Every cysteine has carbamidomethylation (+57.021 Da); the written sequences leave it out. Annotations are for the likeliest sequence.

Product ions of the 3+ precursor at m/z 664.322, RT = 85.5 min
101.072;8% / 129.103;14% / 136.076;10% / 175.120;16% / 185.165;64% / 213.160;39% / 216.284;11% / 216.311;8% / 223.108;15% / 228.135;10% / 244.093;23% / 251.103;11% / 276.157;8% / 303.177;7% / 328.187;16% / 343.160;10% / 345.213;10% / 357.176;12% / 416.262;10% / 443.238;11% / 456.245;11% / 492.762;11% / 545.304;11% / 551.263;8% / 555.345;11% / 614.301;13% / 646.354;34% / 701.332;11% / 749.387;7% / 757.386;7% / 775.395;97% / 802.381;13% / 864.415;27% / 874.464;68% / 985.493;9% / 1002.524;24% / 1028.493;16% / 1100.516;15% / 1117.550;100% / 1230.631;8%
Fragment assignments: y1+ 175.120; y4+ 443.238; y6+ 614.301; y7+ 701.332; y8+ 802.381; b2+ 251.103; a2+ 223.108; immonium Y 136.076
Sequence: SYLGPGSTSPLETSGNPNGR [90%]
Elemental formula: C83H131N25O32
Calculated monoisotopic mass: 1989.9392 Da
Bond coverage: 6 of 19
Protein: Sodium-dependent neutral amino acid transporter SLC6A17 (SLC6A17, Q9H1V8)
Position in protein: 693-712
Observed mass: 1989.944 Da

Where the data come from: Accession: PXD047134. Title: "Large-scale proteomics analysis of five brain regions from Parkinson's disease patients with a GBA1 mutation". Sample organism: Homo sapiens. Conditions of this sample: material: brain tissue; clinical group: idiopathic Parkinson's disease. Protein digestion was performed with trypsin. Instrument: Q Exactive HF, HCD.